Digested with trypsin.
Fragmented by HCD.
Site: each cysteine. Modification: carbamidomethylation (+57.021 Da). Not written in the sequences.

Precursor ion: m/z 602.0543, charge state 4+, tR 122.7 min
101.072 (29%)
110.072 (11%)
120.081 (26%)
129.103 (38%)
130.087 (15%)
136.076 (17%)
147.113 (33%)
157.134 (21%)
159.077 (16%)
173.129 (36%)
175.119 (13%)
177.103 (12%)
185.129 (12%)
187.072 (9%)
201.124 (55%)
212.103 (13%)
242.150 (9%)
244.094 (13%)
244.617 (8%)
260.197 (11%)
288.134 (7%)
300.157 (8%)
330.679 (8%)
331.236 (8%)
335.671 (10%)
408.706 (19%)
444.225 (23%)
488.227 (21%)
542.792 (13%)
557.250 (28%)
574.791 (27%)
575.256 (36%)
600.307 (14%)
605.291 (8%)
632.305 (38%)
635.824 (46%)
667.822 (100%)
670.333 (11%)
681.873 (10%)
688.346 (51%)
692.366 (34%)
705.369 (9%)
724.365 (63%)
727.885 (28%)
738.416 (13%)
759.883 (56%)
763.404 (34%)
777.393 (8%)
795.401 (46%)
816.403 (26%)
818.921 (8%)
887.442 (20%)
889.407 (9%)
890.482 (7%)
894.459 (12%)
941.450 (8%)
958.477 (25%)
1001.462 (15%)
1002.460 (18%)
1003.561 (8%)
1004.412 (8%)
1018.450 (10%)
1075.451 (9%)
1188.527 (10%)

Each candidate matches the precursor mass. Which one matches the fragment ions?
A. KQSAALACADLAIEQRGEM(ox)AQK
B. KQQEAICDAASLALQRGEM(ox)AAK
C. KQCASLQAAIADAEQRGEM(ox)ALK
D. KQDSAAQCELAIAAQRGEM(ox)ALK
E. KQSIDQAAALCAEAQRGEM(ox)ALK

Answer: C

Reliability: secure
What each peak is: 147.113 = y1 +K, 260.197 = y2 +L, 331.236 = y3 +A, 574.791 = y10^2, 632.305 = y11^2 +D, 667.822 = y12^2 +A, 724.365 = y13^2 +I, 759.883 = y14^2 +A, 795.401 = y15^2 +A, 488.227 = b4, 244.617 = b4^2, 575.256 = b5 +S, 288.134 = b5^2, 688.346 = b6 +L, 816.403 = b7 +Q, 408.706 = b7^2, 887.442 = b8 +A, 444.225 = b8^2, 958.477 = b9 +A, 600.307 = b17^3, 129.103 = y1-H2O, 130.087 = y1-NH3, 542.792 = y10-CH4SO^2, 635.824 = y12-CH4SO^2, 692.366 = y13-CH4SO^2, 727.885 = y14-CH4SO^2, 763.404 = y15-CH4SO^2, 557.250 = b5-H2O, 670.333 = b6-H2O, 335.671 = b6-H2O^2, 941.450 = b9-NH3, 157.134 = internal AI-CO, 159.077 = internal AS, 173.129 = internal SL-CO, 185.129 = internal AI, 187.072 = internal AD, 201.124 = internal SL, 242.150 = internal LQ, 300.157 = internal IAD, 101.072 = imm. Q